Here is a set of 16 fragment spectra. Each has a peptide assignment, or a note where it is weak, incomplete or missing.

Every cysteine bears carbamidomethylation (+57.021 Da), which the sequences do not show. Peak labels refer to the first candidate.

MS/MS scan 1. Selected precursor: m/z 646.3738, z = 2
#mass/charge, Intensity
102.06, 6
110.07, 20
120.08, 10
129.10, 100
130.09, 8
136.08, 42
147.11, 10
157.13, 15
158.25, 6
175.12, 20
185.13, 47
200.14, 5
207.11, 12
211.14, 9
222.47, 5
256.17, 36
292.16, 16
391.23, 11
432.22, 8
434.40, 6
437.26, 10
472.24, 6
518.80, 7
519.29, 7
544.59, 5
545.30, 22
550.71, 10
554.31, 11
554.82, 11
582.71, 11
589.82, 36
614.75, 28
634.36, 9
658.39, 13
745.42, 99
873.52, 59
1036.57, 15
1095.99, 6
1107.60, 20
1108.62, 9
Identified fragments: 102.06 is E immonium, 136.08 is Y immonium, 157.13 is a2, 175.12 is y1, 185.13 is b2, 256.17 is b3, 292.16 is internal YK, 432.22 is y3, 437.26 is y7²⁺, 518.80 is y8²⁺, 545.30 is y4, 554.31 is y9²⁺, 589.82 is y10²⁺, 634.36 is b6, 658.39 is y5, 745.42 is y6, 873.52 is y7, 1036.57 is y8, 1107.60 is y9
Candidate: IAAYKSILQER, 0.99
Share of listed intensity explained: 63%; Residues the ladder does not order: Q9-E10

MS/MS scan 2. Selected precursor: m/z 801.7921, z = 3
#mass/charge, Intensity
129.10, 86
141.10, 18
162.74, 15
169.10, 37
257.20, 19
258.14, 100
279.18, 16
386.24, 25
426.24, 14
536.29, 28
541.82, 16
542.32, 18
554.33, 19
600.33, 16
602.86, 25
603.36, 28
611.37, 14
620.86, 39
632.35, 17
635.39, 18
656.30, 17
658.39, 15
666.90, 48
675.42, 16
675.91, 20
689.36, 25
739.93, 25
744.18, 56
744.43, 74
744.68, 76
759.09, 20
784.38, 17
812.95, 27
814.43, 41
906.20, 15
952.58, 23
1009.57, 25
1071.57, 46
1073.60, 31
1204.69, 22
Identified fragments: 258.14 is y3, 279.18 is b3-H2O, 386.24 is y4, 426.24 is internal APEK, 536.29 is y10²⁺, 554.33 is internal PAEKK, 600.33 is y11²⁺, 602.86 is b11²⁺, 603.36 is b11²⁺ isotope, 658.39 is b12-NH3²⁺, 666.90 is b12²⁺, 759.09 is y21³⁺, 812.95 is y15²⁺, 1009.57 is b18²⁺, 1071.57 is y10, 1204.69 is b11
Candidate: KPAPEKKPAEKKPTTEEKKPAA, 0.60

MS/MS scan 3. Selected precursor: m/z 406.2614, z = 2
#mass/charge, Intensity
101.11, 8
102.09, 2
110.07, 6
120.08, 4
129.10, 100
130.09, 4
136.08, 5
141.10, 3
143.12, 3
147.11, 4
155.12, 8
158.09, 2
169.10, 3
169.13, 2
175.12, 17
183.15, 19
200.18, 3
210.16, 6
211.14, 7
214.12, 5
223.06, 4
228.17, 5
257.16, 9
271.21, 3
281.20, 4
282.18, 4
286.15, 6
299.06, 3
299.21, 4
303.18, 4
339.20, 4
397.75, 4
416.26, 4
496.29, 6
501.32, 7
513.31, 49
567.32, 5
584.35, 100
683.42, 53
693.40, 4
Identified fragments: 101.11 is a1, 141.10 is internal AP-CO, 158.09 is y1-NH3, 169.10 is internal AP, 175.12 is y1, 200.18 is a2, 210.16 is b2-H2O, 211.14 is b2-NH3, 228.17 is b2, 257.16 is y4²⁺, 271.21 is a3, 281.20 is b3-H2O, 282.18 is b3-NH3, 286.15 is y2-NH3, 299.21 is b3, 303.18 is y2, 339.20 is internal PIQ, 397.75 is precursor-NH3²⁺, 416.26 is y3, 496.29 is y4-NH3, 513.31 is y4, 567.32 is y5-NH3, 584.35 is y5, 683.42 is y6
Candidate: KVAPIQR, 0.99
Share of listed intensity explained: 63%; Residues the ladder does not order: none

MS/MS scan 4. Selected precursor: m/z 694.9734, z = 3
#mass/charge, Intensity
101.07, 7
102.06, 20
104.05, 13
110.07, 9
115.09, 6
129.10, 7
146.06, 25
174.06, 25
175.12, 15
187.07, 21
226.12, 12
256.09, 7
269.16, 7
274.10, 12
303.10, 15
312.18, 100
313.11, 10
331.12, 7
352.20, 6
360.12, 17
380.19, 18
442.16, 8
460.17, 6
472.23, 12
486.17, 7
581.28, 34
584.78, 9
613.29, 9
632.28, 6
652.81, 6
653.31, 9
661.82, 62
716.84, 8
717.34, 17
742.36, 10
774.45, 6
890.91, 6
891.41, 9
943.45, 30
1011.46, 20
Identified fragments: 101.07 is Q immonium, 102.06 is E immonium, 104.05 is M immonium, 110.07 is H immonium, 146.06 is a1, 174.06 is b1, 175.12 is y1, 187.07 is internal EG, 226.12 is internal QP, 256.09 is internal EGS-H2O, 274.10 is internal EGS, 303.10 is b2, 312.18 is y2, 331.12 is internal EGSG, 360.12 is b3, 380.19 is internal QPGP, 472.23 is y8²⁺, 486.17 is b5-H2O, 581.28 is y5, 584.78 is y10²⁺, 613.29 is y11²⁺, 632.28 is internal PQHPGD, 652.81 is y12-H2O²⁺, 653.31 is y12-H2O²⁺ isotope, 661.82 is y12²⁺, 716.84 is y13-H2O²⁺, 717.34 is y13-NH3²⁺, 890.91 is y17²⁺, 891.41 is y17²⁺ isotope, 943.45 is y8
Candidate: [Acetyl]-MEGSGEQPGPQPQHPGDHR, 0.99
Share of listed intensity explained: 86%; Residues the ladder does not order: S4-Q7, P10-Q11, P12-H14, P15-D17

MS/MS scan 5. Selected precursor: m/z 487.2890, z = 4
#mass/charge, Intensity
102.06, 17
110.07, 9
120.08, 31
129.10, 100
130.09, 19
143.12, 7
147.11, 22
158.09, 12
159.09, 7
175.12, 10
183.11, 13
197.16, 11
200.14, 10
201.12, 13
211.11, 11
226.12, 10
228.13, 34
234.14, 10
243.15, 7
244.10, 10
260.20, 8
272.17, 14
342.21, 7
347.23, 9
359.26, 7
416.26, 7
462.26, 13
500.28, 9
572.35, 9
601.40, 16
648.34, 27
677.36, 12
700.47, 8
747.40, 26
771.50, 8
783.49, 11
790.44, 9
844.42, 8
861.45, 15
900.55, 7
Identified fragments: 102.06 is E immonium, 120.08 is F immonium, 129.10 is y1-H2O, 130.09 is y1-NH3, 147.11 is y1, 260.20 is y2, 342.21 is internal VNK, 359.26 is y3, 572.35 is y10-NH3²⁺, 601.40 is y5, 700.47 is y6, 771.50 is y7, 900.55 is y8
Candidate: KIATEKDFLEAVNKVIK, 0.90
Share of listed intensity explained: 44%; Residues the ladder does not order: K1-L9, N13-K14

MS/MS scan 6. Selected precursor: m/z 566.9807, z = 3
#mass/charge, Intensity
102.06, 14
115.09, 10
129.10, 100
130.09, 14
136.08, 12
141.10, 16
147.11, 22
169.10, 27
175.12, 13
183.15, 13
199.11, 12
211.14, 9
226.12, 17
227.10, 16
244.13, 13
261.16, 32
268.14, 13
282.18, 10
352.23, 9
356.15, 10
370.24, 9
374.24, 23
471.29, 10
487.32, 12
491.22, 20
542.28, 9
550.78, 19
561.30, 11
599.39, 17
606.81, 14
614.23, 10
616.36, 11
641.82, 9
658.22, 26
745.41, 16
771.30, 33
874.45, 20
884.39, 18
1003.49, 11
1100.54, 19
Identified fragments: 102.06 is E immonium, 129.10 is y1-H2O, 130.09 is y1-NH3, 147.11 is y1, 169.10 is b2-NH3, 199.11 is internal TP, 227.10 is internal PE, 244.13 is y2-NH3, 261.16 is y2, 356.15 is internal PEE, 370.24 is internal GAKL, 374.24 is y3, 487.32 is y4, 542.28 is b10²⁺, 550.78 is y9²⁺, 561.30 is precursor-NH3³⁺, 599.39 is b6, 606.81 is b11²⁺, 614.23 is internal PEEEE, 616.36 is y5, 745.41 is y6, 874.45 is y7, 1003.49 is y8, 1100.54 is y9
Candidate: KGAKLTPEEEEILNK, 0.98
Share of listed intensity explained: 66%; Residues the ladder does not order: K1-T6

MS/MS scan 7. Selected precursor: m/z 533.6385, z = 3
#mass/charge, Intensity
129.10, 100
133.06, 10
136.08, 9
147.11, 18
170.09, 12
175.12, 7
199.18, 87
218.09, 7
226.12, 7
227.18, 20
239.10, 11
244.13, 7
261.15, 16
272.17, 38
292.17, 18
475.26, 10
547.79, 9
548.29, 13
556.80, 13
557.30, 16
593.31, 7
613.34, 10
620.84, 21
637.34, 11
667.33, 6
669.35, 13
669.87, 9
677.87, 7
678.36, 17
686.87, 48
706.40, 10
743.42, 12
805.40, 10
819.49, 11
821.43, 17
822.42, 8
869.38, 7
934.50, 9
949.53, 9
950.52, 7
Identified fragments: 133.06 is y1, 136.08 is Y immonium, 199.18 is a2, 227.18 is b2, 244.13 is y2-NH3, 261.15 is y2, 292.17 is internal KY, 593.31 is y9-NH3²⁺, 637.34 is y10²⁺, 667.33 is y5, 669.87 is b11²⁺, 677.87 is y11-H2O²⁺, 678.36 is y11-NH3²⁺, 686.87 is y11²⁺, 743.42 is y12²⁺, 819.49 is b7
Candidate: LIVAREHIDKYKN, 0.99
Share of listed intensity explained: 43%; Residues the ladder does not order: A4-H7, D9-Y11

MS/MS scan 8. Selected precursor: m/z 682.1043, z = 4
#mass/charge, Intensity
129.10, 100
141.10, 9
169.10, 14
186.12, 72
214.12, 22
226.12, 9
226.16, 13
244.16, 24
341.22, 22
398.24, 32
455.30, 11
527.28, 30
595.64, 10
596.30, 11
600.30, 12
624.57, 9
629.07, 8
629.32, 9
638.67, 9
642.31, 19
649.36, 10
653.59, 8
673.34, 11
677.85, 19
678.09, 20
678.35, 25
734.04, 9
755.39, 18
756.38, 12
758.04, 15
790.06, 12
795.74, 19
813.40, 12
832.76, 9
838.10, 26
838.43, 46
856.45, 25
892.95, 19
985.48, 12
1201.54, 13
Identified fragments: 129.10 is y1-H2O, 186.12 is a2, 214.12 is b2, 226.16 is y2-H2O, 244.16 is y2, 341.22 is y3, 398.24 is y4, 455.30 is b4, 527.28 is y5, 595.64 is y16³⁺, 642.31 is y6, 653.59 is y23⁴⁺, 677.85 is precursor-NH3⁴⁺, 755.39 is y7, 795.74 is b21³⁺, 813.40 is b7, 838.10 is y22³⁺, 838.43 is y8-H2O, 856.45 is y8, 892.95 is y16²⁺, 985.48 is y9, 1201.54 is y11
Candidate: NVKLNEDKPKETKSEETLDEGPPK, 0.99
Share of listed intensity explained: 73%; Residues the ladder does not order: K3-L4, N5-D7, P9-K13, S14-E15, P23-K24

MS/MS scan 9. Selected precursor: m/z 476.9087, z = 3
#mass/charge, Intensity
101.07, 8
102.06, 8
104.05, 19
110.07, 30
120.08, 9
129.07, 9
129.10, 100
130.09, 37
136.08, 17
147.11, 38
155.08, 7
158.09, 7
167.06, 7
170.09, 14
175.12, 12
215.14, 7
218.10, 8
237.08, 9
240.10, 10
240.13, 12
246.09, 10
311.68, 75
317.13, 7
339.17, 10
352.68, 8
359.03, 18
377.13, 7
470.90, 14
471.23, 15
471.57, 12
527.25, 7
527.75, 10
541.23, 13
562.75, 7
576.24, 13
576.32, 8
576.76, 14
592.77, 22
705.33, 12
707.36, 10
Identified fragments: 101.07 is a1, 102.06 is E immonium, 104.05 is M immonium, 110.07 is H immonium, 129.10 is y1-H2O, 130.09 is y1-NH3, 147.11 is y1, 240.10 is b2-NH3, 317.13 is internal MNA, 352.68 is b6-H2O²⁺, 377.13 is internal MMN, 470.90 is precursor-H2O³⁺, 471.23 is precursor-NH3³⁺, 541.23 is b9-NH3²⁺, 576.32 is y5, 576.76 is b10-NH3²⁺, 705.33 is b6-NH3, 707.36 is y6
Candidate: QQEKAHMMNAIK, 0.90
Share of listed intensity explained: 54%; Residues the ladder does not order: Q1-H6, M8-I11

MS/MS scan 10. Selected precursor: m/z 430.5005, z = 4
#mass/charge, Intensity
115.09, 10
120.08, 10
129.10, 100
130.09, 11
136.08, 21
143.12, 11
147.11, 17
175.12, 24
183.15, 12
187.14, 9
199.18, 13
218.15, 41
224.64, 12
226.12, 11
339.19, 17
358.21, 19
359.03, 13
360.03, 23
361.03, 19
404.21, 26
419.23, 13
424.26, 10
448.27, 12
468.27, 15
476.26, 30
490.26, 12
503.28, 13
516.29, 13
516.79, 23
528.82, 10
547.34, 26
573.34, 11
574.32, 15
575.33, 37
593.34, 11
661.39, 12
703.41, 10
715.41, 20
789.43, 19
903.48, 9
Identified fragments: 129.10 is y1-H2O, 130.09 is y1-NH3, 147.11 is y1, 218.15 is y2, 404.21 is y4, 468.27 is b8²⁺, 503.28 is y5, 516.79 is b9²⁺, 573.34 is b10²⁺, 574.32 is y6
Candidate: KIVKEAHEPLAVADAK, 0.90
Share of listed intensity explained: 37%; Residues the ladder does not order: K1-E8, A13-D14

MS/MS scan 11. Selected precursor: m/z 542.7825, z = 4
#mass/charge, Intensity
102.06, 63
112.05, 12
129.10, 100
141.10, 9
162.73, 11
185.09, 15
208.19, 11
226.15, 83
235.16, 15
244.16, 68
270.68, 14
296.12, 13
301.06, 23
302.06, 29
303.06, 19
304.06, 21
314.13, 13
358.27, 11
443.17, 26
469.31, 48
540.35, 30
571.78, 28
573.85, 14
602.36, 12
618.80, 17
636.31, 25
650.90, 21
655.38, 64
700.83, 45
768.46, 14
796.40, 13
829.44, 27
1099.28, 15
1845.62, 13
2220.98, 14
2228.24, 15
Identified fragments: 102.06 is E immonium, 129.10 is y1-H2O, 226.15 is y2-H2O, 235.16 is y4²⁺, 244.16 is y2, 270.68 is y5²⁺, 296.12 is internal EPS-H2O, 314.13 is internal EPS, 469.31 is y4, 540.35 is y5, 571.78 is b10²⁺, 636.31 is b11²⁺, 655.38 is y6, 700.83 is b12²⁺, 768.46 is y7, 829.44 is b7
Candidate: KVTKNEEPSEEEIDAPKPK, 0.90
Share of listed intensity explained: 67%; Residues the ladder does not order: K1-E7, P8-E10, P16-K17, P18-K19

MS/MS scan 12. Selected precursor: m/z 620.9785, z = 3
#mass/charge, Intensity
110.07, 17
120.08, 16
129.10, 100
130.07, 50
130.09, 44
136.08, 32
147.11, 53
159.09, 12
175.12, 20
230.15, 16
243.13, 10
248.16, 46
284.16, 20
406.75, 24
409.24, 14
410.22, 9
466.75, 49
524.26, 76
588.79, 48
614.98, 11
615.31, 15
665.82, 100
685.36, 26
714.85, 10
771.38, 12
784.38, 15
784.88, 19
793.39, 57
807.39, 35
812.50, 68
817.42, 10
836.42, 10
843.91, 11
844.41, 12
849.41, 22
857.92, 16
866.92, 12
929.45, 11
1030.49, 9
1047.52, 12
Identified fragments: 129.10 is y1-H2O, 130.09 is y1-NH3, 136.08 is Y immonium, 147.11 is y1, 159.09 is W immonium, 230.15 is y2-H2O, 248.16 is y2, 409.24 is b6²⁺, 466.75 is b7²⁺, 524.26 is b8²⁺, 588.79 is b9²⁺, 614.98 is precursor-H2O³⁺, 615.31 is precursor-NH3³⁺, 665.82 is b11²⁺, 685.36 is y6, 784.38 is y13-NH3²⁺, 784.88 is y13-NH3²⁺ isotope, 807.39 is b13²⁺, 849.41 is b14-NH3²⁺, 857.92 is b14²⁺, 1030.49 is b8-NH3, 1047.52 is b8
Candidate: YLLRRDDDEPGPWTK, 0.99
Share of listed intensity explained: 67%; Residues the ladder does not order: Y1-D6, P10-G11, P12-W13

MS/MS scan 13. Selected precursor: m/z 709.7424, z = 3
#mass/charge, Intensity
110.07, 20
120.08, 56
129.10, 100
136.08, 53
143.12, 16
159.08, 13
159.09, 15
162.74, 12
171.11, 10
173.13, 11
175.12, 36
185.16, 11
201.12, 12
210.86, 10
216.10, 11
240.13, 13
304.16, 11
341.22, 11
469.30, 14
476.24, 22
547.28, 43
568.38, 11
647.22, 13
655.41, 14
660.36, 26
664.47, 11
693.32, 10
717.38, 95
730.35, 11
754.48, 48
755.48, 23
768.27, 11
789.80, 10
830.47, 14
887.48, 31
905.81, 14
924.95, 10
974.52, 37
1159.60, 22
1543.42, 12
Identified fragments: 143.12 is internal GL-CO, 159.08 is internal TG, 171.11 is internal GL, 175.12 is y1, 216.10 is internal TGG, 304.16 is y2, 341.22 is internal GLVA, 476.24 is y4, 547.28 is y5, 655.41 is b7, 660.36 is y6, 717.38 is y7, 754.48 is b8, 830.47 is y8, 887.48 is y9, 974.52 is y10, 1159.60 is y13
Candidate: SVKGLVAVITGGASGLGLATAER, 0.99
Share of listed intensity explained: 50%; Residues the ladder does not order: S1-A7, I9-T10, G11-A13, T20-A21

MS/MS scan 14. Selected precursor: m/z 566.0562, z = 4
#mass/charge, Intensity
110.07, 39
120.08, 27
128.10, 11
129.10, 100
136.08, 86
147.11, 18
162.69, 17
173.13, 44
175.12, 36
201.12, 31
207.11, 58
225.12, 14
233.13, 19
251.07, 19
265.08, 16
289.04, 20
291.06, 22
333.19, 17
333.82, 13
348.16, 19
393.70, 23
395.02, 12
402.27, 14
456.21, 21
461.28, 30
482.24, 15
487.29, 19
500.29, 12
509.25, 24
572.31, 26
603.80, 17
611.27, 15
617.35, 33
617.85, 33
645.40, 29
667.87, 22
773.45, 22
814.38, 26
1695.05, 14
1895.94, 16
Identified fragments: 110.07 is H immonium, 136.08 is Y immonium, 175.12 is y1, 207.11 is a2, 333.19 is y3, 348.16 is internal PYS, 461.28 is y4, 487.29 is y9²⁺, 617.35 is y11²⁺, 617.85 is y11²⁺ isotope, 645.40 is y6, 667.87 is y12²⁺, 773.45 is y7, 814.38 is b7
Candidate: AYNKEAHLTPYSLQAIKASR, 0.90
Share of listed intensity explained: 45%; Residues the ladder does not order: A1-H7, P10-Y11, S12-L13, A15-I16, A18-S19

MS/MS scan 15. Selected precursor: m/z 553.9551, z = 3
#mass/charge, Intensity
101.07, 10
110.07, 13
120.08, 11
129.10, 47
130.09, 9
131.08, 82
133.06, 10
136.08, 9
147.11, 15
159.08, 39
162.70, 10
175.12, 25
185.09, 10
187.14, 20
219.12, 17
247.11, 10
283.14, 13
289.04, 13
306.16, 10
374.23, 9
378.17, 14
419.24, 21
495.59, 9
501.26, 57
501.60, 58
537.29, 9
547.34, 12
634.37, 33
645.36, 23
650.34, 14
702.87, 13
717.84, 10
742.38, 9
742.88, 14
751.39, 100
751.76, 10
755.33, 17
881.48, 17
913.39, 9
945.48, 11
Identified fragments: 101.07 is Q immonium, 131.08 is a2, 159.08 is b2, 175.12 is y1, 306.16 is y2, 374.23 is y6²⁺, 419.24 is y3, 501.26 is y12³⁺, 501.60 is y12³⁺ isotope, 547.34 is y4, 634.37 is y5, 645.36 is y10²⁺, 702.87 is y11²⁺, 742.38 is y12-H2O²⁺, 742.88 is y12-NH3²⁺, 751.39 is y12²⁺, 913.39 is b8
Candidate: SAPDRQEEISKLMR, 0.75; SAPDRQEEISRLMK, 0.20
The fragments do not clearly separate these candidates.

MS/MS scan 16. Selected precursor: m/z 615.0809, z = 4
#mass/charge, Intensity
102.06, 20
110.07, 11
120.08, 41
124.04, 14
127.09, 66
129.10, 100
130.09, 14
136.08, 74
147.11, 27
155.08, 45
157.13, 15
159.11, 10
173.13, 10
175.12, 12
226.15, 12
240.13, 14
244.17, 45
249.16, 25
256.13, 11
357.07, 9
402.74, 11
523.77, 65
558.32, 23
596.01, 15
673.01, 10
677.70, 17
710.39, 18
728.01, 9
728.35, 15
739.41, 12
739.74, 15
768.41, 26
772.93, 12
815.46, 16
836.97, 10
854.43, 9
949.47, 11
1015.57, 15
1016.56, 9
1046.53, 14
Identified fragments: 102.06 is E immonium, 127.09 is a2, 129.10 is y1-H2O, 130.09 is y1-NH3, 147.11 is y1, 155.08 is b2, 226.15 is y2-H2O, 244.17 is y2, 558.32 is y6, 596.01 is y17³⁺, 710.39 is y20³⁺, 768.41 is y22³⁺, 772.93 is y15²⁺, 815.46 is y8, 836.97 is y16²⁺
Candidate: GPSSVEDIKAKMQASIEKGGSLPK, 0.90
Share of listed intensity explained: 50%; Residues the ladder does not order: G1-P2, V5-D7, A10-I16, E17-K18, G19-L22

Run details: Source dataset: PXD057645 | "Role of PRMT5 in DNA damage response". Species: Homo sapiens. The enzyme used for digestion was trypsin. How were the spectra acquired? On Orbitrap Exploris 240, using HCD.